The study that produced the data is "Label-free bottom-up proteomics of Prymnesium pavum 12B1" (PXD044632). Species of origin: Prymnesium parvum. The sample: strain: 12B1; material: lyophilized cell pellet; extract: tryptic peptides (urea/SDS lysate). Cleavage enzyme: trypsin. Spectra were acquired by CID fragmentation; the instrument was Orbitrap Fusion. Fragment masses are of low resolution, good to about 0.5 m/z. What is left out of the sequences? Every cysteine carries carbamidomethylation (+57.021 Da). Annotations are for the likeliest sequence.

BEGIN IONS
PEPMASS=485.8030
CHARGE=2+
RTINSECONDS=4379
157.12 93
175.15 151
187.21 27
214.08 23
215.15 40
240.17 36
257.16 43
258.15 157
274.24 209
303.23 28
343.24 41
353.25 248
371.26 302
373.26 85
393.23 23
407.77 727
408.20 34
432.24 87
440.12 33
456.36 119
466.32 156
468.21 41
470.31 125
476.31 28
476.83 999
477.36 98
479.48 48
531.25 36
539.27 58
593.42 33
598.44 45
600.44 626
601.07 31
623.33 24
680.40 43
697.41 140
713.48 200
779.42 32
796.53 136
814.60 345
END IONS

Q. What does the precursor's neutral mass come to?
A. By the relation M = (m/z − 1.00728) × 2, M is 969.591 Da.

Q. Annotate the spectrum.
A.
175.15 y1 +R
274.24 y2 +V
373.26 y3 +V
600.44 y5 +IN
713.48 y6 +L
814.60 y7 +T
407.77 y7^2
157.12 b2 +GV
258.15 b3 +T
371.26 b4 +L
598.44 b6 +IN
697.41 b7 +V
796.53 b8 +V
257.16 y2-NH3
470.31 y4-NH3
240.17 b3-H2O
353.25 b4-H2O
466.32 b5-H2O
680.40 b7-NH3
779.42 b8-NH3
343.24 a4
456.36 a5
476.83 precursor-H2O^2

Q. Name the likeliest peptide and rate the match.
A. GVTLINVVR
P(correct): 99%

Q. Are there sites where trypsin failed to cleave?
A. It has none.